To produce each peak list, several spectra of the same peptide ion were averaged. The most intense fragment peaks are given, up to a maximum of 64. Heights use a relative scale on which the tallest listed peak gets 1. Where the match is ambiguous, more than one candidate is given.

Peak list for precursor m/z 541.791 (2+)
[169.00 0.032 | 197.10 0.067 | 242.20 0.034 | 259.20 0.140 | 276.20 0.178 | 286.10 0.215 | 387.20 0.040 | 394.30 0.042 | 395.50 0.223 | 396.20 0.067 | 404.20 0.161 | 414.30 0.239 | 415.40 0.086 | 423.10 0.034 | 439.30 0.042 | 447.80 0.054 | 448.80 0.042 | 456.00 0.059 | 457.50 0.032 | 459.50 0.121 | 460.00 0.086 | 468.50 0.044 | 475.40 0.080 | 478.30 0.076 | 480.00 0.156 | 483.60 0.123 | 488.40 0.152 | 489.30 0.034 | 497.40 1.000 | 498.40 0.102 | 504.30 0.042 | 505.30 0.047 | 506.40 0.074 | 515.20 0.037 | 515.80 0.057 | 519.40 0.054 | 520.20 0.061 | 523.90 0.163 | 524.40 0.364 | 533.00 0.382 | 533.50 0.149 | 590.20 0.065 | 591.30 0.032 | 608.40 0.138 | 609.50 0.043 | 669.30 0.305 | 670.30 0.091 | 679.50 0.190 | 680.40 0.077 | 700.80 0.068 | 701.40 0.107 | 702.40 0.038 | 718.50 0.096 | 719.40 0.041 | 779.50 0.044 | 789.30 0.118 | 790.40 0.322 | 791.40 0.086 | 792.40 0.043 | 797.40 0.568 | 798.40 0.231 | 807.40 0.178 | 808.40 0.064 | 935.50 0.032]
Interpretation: FQQAGHKPVA
ID confidence: secure, 99%
Modified residues: none
Chemical formula: C49H75N15O13
Protein match: Tyrosine--tRNA ligase (tyrS, P0AGJ9)
Protein positions: 61-70
Order not shown by the fragments: G5-H6, P8-V9
Peaks accounted for: b2-NH3 = 259.20 | b2 or y5^2 = 276.20 | y3 = 286.10 | b3-NH3 = 387.20 | b3 = 404.20 | y4 = 414.30 | y4+i = 415.40 | b9^2 = 497.40 | a5 = 504.30 | b5-NH3 = 515.20 | p-H2O^2 = 533.00 | y6 = 608.40 | y6+i = 609.50 | b6 = 669.30 | b6+i = 670.30 | y7 = 679.50 | y7+i = 680.40 | b7-H2O = 779.50 | y8-NH3 = 790.40 | y8-NH3+i = 791.40 | b7 = 797.40 | b7+i = 798.40 | y8 = 807.40 | y8+i = 808.40 | y9 = 935.50

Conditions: The sample material stems from Escherichia coli. Fragmentation was done with CID. MS2 resolution: low (0.5 m/z tolerance).